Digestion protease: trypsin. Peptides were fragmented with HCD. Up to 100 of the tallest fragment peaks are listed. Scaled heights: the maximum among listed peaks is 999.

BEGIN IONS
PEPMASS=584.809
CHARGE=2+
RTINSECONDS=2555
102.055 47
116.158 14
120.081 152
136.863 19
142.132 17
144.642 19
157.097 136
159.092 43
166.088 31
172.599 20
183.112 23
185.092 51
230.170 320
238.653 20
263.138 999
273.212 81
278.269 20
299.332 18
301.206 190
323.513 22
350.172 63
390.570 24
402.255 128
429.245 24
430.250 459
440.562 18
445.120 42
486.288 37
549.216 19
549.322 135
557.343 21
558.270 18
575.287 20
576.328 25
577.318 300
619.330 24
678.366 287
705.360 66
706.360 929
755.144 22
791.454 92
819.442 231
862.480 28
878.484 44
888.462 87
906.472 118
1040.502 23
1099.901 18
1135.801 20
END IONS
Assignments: {"166.088": "y1 +F", "263.138": "y2 +P", "350.172": "y3 +S", "301.206": "b1 +[TMT6plex]-A", "430.250": "b2 +E", "577.318": "b3 +F", "706.360": "b4 +E", "819.442": "b5 +I", "906.472": "b6 +S", "888.462": "b6-H2O", "273.212": "a1", "402.255": "a2", "549.322": "a3", "678.366": "a4", "791.454": "a5", "878.484": "a6", "157.097": "internal SP-CO", "185.092": "internal SP", "102.055": "imm(E)", "120.081": "imm(F)", "230.170": "whole tag"}
Match: [TMT6plex]-AEFEISPF
Estimated confidence: almost certain, 99%
Mods: a TMT 6/10/11-plex tag on the N-terminus | Calculated mass: 1167.6015 Da | Explained intensity: 88% | Backbone bonds with an ion: 7 of 7 | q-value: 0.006 | Observed mass: 1167.603 Da | Peptide ends: one end was not made by the enzyme | Residues the ladder does not order: none